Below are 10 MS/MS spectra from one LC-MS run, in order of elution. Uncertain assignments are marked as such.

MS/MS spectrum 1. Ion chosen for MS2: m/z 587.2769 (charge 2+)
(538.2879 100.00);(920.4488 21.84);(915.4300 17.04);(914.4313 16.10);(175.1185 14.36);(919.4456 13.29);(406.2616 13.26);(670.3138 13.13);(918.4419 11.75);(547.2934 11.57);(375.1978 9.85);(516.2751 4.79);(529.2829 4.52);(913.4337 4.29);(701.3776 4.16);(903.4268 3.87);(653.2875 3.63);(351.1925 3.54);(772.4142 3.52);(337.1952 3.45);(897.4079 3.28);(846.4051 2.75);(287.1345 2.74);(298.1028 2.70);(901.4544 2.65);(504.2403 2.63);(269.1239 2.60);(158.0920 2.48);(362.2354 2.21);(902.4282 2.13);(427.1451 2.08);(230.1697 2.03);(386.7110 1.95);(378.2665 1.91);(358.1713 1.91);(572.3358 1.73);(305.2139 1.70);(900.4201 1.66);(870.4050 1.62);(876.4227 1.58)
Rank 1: [+304.2071]-TPS[+79.9663]EAER
Confidence in the match: 0.65
Alternatives: [+304.2071]-T[+79.9663]PSEAER - 0.30
The doubt is over which residue is modified.
Matched peaks under the best match: 158.0920 -> y1-NH3 | 175.1185 -> y1 | 287.1345 -> y2-NH3 | 305.2139 -> whole tag | 358.1713 -> y3-NH3 | 375.1978 -> y3 | 378.2665 -> a1 | 406.2616 -> b1 | 504.2403 -> y4 | 538.2879 -> p-H3PO4++ | 572.3358 -> b3-H3PO4 | 670.3138 -> b3 | 701.3776 -> b4-H3PO4 | 772.4142 -> b5-H3PO4 | 901.4544 -> b6-H3PO4

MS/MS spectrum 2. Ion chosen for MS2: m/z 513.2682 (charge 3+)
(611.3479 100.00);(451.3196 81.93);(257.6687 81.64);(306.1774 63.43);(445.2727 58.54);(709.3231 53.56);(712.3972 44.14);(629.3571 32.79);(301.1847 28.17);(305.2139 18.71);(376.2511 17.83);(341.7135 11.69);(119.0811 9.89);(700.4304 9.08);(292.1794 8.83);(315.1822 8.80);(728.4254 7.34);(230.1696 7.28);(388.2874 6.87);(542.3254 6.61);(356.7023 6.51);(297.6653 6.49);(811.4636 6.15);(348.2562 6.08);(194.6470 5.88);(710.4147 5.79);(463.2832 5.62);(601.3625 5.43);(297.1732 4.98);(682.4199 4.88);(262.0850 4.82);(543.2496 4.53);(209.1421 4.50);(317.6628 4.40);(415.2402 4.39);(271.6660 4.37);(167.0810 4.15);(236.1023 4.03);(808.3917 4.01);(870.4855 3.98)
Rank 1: [+304.2071]-AS[+79.9663]PSVTC[+57.0215]K[+304.2071]
Confidence in the match: 0.99
Alternatives: none
Modifications: a TMTpro tag on the N-terminus, phosphorylation on S2, carbamidomethylation on C7 and a TMTpro tag on K8 | Formula: C50[13C]14H111N12[15N]4O22PS
Matched peaks: 262.0850 -> TC[+57.0215] internal | 297.6653 -> y2-NH3++ | 305.2139 -> whole tag | 306.1774 -> y2++ | 348.2562 -> a1 | 356.7023 -> y3++ | 376.2511 -> b1 | 445.2727 -> b2-H3PO4 | 451.3196 -> y1 | 542.3254 -> b3-H3PO4 | 543.2496 -> b2 | 611.3479 -> y2 | 629.3571 -> b4-H3PO4 | 709.3231 -> b4-H2O | 712.3972 -> y3 | 728.4254 -> b5-H3PO4 | 808.3917 -> b5-H2O | 811.4636 -> y4

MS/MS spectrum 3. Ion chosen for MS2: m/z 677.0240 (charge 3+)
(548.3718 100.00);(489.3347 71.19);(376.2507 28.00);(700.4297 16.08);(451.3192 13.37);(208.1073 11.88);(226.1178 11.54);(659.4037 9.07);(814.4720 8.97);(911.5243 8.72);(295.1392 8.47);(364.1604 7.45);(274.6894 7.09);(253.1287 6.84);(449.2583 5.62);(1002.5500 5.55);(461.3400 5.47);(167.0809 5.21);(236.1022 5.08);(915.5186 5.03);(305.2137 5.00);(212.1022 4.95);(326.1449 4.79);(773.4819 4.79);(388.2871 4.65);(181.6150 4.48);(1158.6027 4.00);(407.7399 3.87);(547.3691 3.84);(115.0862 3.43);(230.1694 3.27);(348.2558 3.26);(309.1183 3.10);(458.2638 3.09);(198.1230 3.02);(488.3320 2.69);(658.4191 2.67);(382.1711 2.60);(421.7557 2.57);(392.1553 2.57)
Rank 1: [+304.2071]-ALPNNTSSS[+79.9663]PQPK[+304.2071]
Confidence in the match: 0.95
Alternatives: none
Modifications: a TMTpro tag on the N-terminus, phosphorylation on S9 and a TMTpro tag on K13 | Formula: C72[13C]14H144N19[15N]4O30P
Matched peaks: 198.1230 -> PQ-CO internal | 212.1022 -> PN internal | 226.1178 -> PQ internal | 274.6894 -> y2++ | 305.2137 -> whole tag | 326.1449 -> PNN internal | 348.2558 -> a1 | 376.2507 -> b1 | 421.7557 -> y5-H3PO4++ | 451.3192 -> y1 | 461.3400 -> a2 | 489.3347 -> b2 | 548.3718 -> y2 | 658.4191 -> y3-H2O | 659.4037 -> y3-NH3 | 700.4297 -> b4 | 773.4819 -> y4 | 814.4720 -> b5 | 915.5186 -> b6 | 1002.5500 -> b7 | 1158.6027 -> b9-H3PO4

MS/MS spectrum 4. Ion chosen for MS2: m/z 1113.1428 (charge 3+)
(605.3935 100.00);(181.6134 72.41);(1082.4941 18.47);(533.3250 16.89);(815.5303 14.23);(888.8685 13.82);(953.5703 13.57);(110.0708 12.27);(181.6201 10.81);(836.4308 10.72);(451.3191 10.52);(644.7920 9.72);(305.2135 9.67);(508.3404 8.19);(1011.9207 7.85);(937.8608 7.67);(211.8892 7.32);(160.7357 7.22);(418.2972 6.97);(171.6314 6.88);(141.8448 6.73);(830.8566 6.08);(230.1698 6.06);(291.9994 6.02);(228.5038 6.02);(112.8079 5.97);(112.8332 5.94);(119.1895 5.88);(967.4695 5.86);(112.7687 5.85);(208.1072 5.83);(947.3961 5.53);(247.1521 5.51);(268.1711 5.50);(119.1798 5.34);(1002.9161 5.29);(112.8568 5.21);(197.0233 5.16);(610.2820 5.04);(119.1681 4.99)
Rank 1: [+304.2071]-LDSSEMDHS[+79.9663]ENEDYTMSS[+79.9663]PLPGK[+304.2071]
Confidence in the match: 0.70
Alternatives: [+304.2071]-LDSSEMDHS[+79.9663]ENEDYTMS[+79.9663]SPLPGK[+304.2071] - 0.10; [+304.2071]-LDSSEMDHS[+79.9663]ENEDYT[+79.9663]MSSPLPGK[+304.2071] - 0.10; [+304.2071]-LDSSEMDHS[+79.9663]ENEDY[+79.9663]TMSSPLPGK[+304.2071] - 0.05
The doubt is over which residue is modified.
Matched peaks under the best match: 110.0708 -> imm. H | 305.2135 -> whole tag | 418.2972 -> b1 | 451.3191 -> y1 | 508.3404 -> y2 | 533.3250 -> b2 | 605.3935 -> y3 | 610.2820 -> b8++ | 644.7920 -> b9-H3PO4++ | 815.5303 -> y5 | 830.8566 -> b12-H3PO4++ | 836.4308 -> b5 | 967.4695 -> b6 | 1082.4941 -> b7

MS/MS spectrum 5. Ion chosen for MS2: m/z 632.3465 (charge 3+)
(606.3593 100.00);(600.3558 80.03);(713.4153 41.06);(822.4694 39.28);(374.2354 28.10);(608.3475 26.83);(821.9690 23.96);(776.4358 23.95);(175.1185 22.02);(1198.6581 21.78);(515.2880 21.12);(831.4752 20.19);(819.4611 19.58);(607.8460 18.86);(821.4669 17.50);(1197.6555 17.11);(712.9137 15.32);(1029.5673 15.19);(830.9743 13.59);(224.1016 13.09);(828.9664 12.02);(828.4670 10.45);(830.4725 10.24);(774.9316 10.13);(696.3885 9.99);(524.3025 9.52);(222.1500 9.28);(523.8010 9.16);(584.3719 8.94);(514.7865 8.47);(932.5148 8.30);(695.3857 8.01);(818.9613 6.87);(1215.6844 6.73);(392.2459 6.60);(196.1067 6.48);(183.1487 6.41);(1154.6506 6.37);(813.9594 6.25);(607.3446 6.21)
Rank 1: [+304.2071]-S[+79.9663]PLPAPPRPFLYR
Confidence in the match: 0.90
Alternatives: none
Modifications: a TMTpro tag on the N-terminus and phosphorylation on S1 | Formula: C81[13C]7H137N20[15N]2O22P
Matched peaks: 175.1185 -> y1 | 514.7865 -> y8-NH3++ | 584.3719 -> b3-H3PO4 | 600.3558 -> b9-H3PO4++ | 607.3446 -> y10++ | 695.3857 -> y5

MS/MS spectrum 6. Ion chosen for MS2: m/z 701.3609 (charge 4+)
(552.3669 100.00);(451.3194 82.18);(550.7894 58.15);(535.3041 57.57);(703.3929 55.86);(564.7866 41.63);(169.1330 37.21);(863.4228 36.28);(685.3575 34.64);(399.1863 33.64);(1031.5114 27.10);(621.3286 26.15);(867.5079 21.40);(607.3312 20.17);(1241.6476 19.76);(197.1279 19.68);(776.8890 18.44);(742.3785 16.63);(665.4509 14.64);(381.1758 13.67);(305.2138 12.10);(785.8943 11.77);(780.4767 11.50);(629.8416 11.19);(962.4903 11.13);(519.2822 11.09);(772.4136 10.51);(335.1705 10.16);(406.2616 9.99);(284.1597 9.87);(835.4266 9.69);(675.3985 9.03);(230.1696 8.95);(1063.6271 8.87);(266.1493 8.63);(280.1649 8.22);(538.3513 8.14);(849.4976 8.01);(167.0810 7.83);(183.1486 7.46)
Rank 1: [+304.2071]-TEPAC[+57.0215]VS[+79.9663]PIQNSAPVSDLTK[+304.2071]
Confidence in the match: 0.99
Alternatives: none
Modifications: a TMTpro tag on the N-terminus, carbamidomethylation on C5, phosphorylation on S7 and a TMTpro tag on K20 | Formula: C105[13C]14H199N26[15N]4O42PS
Matched peaks: 169.1330 -> PV-CO internal | 197.1279 -> PV internal | 266.1493 -> PVS-H2O internal | 284.1597 -> PVS internal | 305.2138 -> whole tag | 399.1863 -> PVSD internal | 406.2616 -> b1 | 451.3194 -> y1 | 535.3041 -> b2 | 552.3669 -> y2 | 665.4509 -> y3 | 675.3985 -> a4 | 703.3929 -> b4 | 780.4767 -> y4 | 835.4266 -> a5 | 849.4976 -> y5-H2O | 863.4228 -> b5 | 867.5079 -> y5 | 962.4903 -> b6 | 1031.5114 -> b7-H3PO4 | 1063.6271 -> y7 | 1241.6476 -> b9-H3PO4

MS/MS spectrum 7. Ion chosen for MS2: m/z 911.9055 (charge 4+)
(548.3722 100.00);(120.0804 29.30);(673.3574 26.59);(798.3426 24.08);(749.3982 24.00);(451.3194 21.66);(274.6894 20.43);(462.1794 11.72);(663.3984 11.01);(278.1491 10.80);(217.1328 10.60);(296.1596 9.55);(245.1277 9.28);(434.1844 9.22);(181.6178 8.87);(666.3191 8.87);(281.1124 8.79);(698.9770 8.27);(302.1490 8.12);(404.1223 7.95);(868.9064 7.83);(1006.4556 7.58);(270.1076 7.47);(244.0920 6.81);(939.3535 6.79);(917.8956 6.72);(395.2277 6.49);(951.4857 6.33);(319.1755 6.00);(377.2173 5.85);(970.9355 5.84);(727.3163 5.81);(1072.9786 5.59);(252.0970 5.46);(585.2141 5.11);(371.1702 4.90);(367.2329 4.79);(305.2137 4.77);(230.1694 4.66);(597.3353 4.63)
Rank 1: [+42.0106]-ASSSGSS[+79.9663]PRPAPDENEFPFGC[+57.0215]PPTVC[+57.0215]QDPK[+304.2071]
Confidence in the match: 0.30
Alternatives: [+42.0106]-AS[+79.9663]SSGSSPRPAPDENEFPFGC[+57.0215]PPTVC[+57.0215]QDPK[+304.2071] - 0.10; [+42.0106]-ASS[+79.9663]SGSSPRPAPDENEFPFGC[+57.0215]PPTVC[+57.0215]QDPK[+304.2071] - 0.10; [+42.0106]-ASSSGS[+79.9663]SPRPAPDENEFPFGC[+57.0215]PPTVC[+57.0215]QDPK[+304.2071] - 0.05
The doubt is over which residue is modified.
Matched peaks under the best match: 120.0804 -> imm. F | 217.1328 -> FP-CO internal | 244.0920 -> EN internal | 245.1277 -> FP internal | 270.1076 -> b3-H2O | 274.6894 -> y2++ | 278.1491 -> PPT-H2O internal | 296.1596 -> PPT internal | 302.1490 -> PFG internal | 305.2137 -> whole tag | 395.2277 -> PPTV internal | 404.1223 -> C[+57.0215]QD internal | 451.3194 -> y1 | 462.1794 -> PFGC[+57.0215] internal | 548.3722 -> y2 | 585.2141 -> PDENE internal | 663.3984 -> y3 | 673.3574 -> y9++ | 939.3535 -> b9 | 951.4857 -> y5

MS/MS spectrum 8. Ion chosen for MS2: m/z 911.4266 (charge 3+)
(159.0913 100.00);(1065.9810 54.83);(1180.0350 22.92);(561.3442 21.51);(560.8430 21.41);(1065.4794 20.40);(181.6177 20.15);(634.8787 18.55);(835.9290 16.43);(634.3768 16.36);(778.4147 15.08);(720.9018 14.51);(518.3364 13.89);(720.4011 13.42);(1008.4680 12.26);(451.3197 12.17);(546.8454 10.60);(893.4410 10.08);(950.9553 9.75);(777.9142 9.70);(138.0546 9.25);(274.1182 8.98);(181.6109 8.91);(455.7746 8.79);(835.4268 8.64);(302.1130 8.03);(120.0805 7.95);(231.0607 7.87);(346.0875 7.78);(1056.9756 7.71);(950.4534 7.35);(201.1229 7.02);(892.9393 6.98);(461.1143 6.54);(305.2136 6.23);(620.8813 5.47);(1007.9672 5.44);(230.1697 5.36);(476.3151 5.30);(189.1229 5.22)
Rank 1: [+304.2071]-GRPPPTPLFGDDDDDDDIDWLG
Confidence in the match: 0.99
Alternatives: none
Modifications: a TMTpro tag on the N-terminus | Formula: C114[13C]7H175N27[15N]2O43
Matched peaks: 120.0805 -> imm. F | 159.0913 -> imm. W | 189.1229 -> y2 | 231.0607 -> DD internal | 274.1182 -> DW-CO internal | 302.1130 -> DW internal | 305.2136 -> whole tag | 346.0875 -> DDD internal | 455.7746 -> b6++ | 461.1143 -> DDDD internal | 518.3364 -> b2 | 560.8430 -> b8++ | 561.3442 -> b8++ isotope | 634.3768 -> b9++ | 634.8787 -> b9++ isotope | 720.4011 -> b11++ | 720.9018 -> b11++ isotope | 777.9142 -> b12++ | 778.4147 -> b12++ isotope | 835.4268 -> b13++ | 835.9290 -> b13++ isotope | 892.9393 -> b14++ | 893.4410 -> b14++ isotope | 950.4534 -> b15++ | 950.9553 -> b15++ isotope | 1007.9672 -> b16++ | 1008.4680 -> b16++ isotope | 1056.9756 -> b17-NH3++ | 1065.4794 -> b17++

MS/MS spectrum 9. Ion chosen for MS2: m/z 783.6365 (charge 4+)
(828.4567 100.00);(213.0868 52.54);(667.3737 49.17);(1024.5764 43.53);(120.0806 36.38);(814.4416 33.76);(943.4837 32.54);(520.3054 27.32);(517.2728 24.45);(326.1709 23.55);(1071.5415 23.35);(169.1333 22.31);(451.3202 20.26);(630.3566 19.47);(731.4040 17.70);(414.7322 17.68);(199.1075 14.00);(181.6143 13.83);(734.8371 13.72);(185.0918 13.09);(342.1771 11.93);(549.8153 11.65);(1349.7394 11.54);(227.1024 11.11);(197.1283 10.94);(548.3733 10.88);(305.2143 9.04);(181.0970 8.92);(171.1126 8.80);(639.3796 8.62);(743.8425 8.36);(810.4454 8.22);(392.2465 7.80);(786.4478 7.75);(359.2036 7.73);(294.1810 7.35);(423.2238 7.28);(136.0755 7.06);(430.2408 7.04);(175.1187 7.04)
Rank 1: [+304.2071]-SQFFEQGS[+79.9663]SDSVVPDLPVPTISAPSR
Confidence in the match: 0.40
Alternatives: [+304.2071]-SQFFEQGSS[+79.9663]DSVVPDLPVPTISAPSR - 0.35; [+304.2071]-SQFFEQGSSDS[+79.9663]VVPDLPVPTISAPSR - 0.25
The doubt is over which residue is modified.
Matched peaks under the best match: 120.0806 -> imm. F | 169.1333 -> VP-CO internal | 171.1126 -> PT-CO internal | 175.1187 -> y1 | 181.0970 -> PT-H2O internal | 185.0918 -> PS internal | 197.1283 -> VP internal | 199.1075 -> PT internal | 213.0868 -> PD internal | 294.1810 -> PVP internal | 305.2143 -> whole tag | 326.1709 -> PDL internal | 342.1771 -> y3-NH3 | 359.2036 -> y3 | 392.2465 -> b1 | 414.7322 -> y8++ | 423.2238 -> PDLP internal | 430.2408 -> y4 | 517.2728 -> y5 | 520.3054 -> b2 | 630.3566 -> y6 | 639.3796 -> a3 | 667.3737 -> b3 | 731.4040 -> y7 | 786.4478 -> a4 | 810.4454 -> y8-H2O | 814.4416 -> b4 | 828.4567 -> y8 | 943.4837 -> b5 | 1024.5764 -> y10 | 1071.5415 -> b6 | 1349.7394 -> y13

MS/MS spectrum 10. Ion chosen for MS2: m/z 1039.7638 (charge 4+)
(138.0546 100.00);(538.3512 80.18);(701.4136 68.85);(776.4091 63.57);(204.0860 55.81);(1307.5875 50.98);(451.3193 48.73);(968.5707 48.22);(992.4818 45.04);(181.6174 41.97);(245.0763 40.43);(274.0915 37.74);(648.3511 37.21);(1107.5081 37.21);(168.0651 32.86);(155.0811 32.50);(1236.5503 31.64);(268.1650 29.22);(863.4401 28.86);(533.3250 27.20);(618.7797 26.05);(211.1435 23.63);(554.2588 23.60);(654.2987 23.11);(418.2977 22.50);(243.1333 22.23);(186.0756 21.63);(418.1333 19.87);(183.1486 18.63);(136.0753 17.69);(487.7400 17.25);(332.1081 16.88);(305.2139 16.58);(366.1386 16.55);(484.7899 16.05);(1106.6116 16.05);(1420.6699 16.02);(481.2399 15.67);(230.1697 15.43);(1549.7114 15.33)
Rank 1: [+304.2071]-LDDQSEDEALELEGPLITPGSGSIYSS[+79.9663]PGLYSK[+304.2071]
Confidence in the match: 0.45
Alternatives: [+304.2071]-LDDQSEDEALELEGPLIT[+79.9663]PGSGSIYSSPGLYSK[+304.2071] - 0.15; [+304.2071]-LDDQSEDEALELEGPLITPGSGSIYS[+79.9663]SPGLYSK[+304.2071] - 0.10; [+304.2071]-LDDQSEDEALELEGPLITPGSGS[+79.9663]IYSSPGLYSK[+304.2071] - 0.05
The doubt is over which residue is modified.
Matched peaks under the best match: 136.0753 -> imm. Y | 155.0811 -> GP internal | 183.1486 -> PL-CO internal | 211.1435 -> PL internal | 243.1333 -> LE internal | 245.0763 -> ED internal | 268.1650 -> GPL internal | 305.2139 -> whole tag | 332.1081 -> SED internal | 418.2977 -> b1 | 451.3193 -> y1 | 484.7899 -> y6++ | 533.3250 -> b2 | 538.3512 -> y2 | 648.3511 -> b3 | 701.4136 -> y3 | 776.4091 -> b4 | 863.4401 -> b5 | 968.5707 -> y6 | 992.4818 -> b6 | 1107.5081 -> b7 | 1236.5503 -> b8 | 1307.5875 -> b9 | 1420.6699 -> b10 | 1549.7114 -> b11

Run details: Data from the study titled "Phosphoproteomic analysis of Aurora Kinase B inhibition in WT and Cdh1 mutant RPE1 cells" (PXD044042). The sample is from Homo sapiens. The study asks how inhibition of Aurora kinase B with barasertib changes protein phosphorylation in wild-type and Cdh1 mutant RPE1 cells. Conditions were multiplexed with TMT16 labelling, and phosphopeptides were enriched and analysed; both runs hold the pooled labelled mix. The sample: strain: RPE1; material: cells; tmt mix: wild type and Cdh1 mutant, barasertib and untreated. Proteolysis: trypsin. Instrument and fragmentation method: Orbitrap Eclipse, HCD.